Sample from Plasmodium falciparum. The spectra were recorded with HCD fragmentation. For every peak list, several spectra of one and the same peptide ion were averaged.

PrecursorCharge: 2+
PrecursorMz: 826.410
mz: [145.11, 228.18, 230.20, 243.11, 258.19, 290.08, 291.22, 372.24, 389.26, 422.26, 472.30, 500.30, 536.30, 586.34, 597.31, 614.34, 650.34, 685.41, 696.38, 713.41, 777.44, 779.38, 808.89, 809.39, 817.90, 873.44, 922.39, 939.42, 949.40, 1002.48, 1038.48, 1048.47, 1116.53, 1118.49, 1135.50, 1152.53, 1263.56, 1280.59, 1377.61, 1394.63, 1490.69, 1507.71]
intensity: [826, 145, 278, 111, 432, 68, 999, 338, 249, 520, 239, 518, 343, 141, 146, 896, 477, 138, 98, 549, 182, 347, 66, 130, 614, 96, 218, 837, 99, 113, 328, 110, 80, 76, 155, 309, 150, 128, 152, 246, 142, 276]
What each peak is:
291.22 y1 +K[iTRAQ4plex]
422.26 y2 +M
536.30 y3 +N
650.34 y4 +N
779.38 y5 +E
939.42 y6 +C[Carbamidomethyl]
1038.48 y7 +V
1152.53 y8 +N
1280.59 y9 +Q
1394.63 y10 +N
258.19 b1 +[iTRAQ4plex]-L
372.24 b2 +N
500.30 b3 +Q
614.34 b4 +N
713.41 b5 +V
873.44 b6 +C[Carbamidomethyl]
1002.48 b7 +E
1116.53 b8 +N
922.39 y6-NH3
1135.50 y8-NH3
1263.56 y9-NH3
1377.61 y10-NH3
597.31 b4-NH3
696.38 b5-NH3
230.20 a1
472.30 a3
586.34 a4
685.41 a5
817.90 prec-NH3 2+
243.11 int NQ
290.08 int C[Carbamidomethyl]E
145.11 tag ion
Leading candidate: [iTRAQ4plex]-LNQNVC[Carbamidomethyl]ENNMK[iTRAQ4plex] [very high]
Calculated mass: 1650.8061 Da
Matched intensity: 88%
Bond coverage: 10 of 10